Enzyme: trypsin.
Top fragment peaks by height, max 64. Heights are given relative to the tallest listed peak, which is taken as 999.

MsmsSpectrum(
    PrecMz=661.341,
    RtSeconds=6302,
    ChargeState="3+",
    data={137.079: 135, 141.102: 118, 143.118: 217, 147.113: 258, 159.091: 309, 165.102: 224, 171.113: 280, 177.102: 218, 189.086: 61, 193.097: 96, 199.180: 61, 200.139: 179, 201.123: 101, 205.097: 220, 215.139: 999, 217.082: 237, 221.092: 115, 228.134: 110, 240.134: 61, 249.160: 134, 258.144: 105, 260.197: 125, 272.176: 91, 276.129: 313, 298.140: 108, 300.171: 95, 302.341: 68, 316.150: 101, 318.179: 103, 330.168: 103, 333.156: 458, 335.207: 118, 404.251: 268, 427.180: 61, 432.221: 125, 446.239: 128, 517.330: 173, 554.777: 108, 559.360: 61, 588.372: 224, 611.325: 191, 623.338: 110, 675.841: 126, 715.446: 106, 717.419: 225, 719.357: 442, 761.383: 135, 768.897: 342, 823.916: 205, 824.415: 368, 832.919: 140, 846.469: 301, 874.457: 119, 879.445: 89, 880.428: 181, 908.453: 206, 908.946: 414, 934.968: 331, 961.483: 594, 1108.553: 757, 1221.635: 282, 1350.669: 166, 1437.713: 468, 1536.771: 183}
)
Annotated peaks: 147.113 = y1, 404.251 = y3, 517.330 = y4, 588.372 = y5, 717.419 = y6, 846.469 = y7, 961.483 = y8, 1108.553 = y9, 554.777 = y9++, 1221.635 = y10, 611.325 = y10++, 1350.669 = y11, 675.841 = y11++, 1437.713 = y12, 719.357 = y12++, 1536.771 = y13, 768.897 = y13++, 832.919 = y14++, 934.968 = y16++, 171.113 = b2, 318.179 = b3, 446.239 = b4, 761.383 = b7, 874.457 = b8, 258.144 = y2-H2O, 823.916 = y14-H2O++, 824.415 = y14-NH3++, 300.171 = b3-H2O, 143.118 = a2, 177.102 = int. GF-CO, 189.086 = int. SE-CO, 200.139 = int. QV-CO, 205.097 = int. GF, 217.082 = int. SE, 228.134 = int. QV, 298.140 = int. VSE-H2O, 316.150 = int. VSE, 330.168 = int. SEL, 333.156 = int. GFQ, 432.221 = int. GFQV
Top hit: IGFQVSELFDEEALKEK
P(correct): 0.99
Modifications: none
Formula: C90H140N20O30
Explained intensity: 68%
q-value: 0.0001
Neutral mass: 1981.001 Da
Stretches of unproven order: K15-E16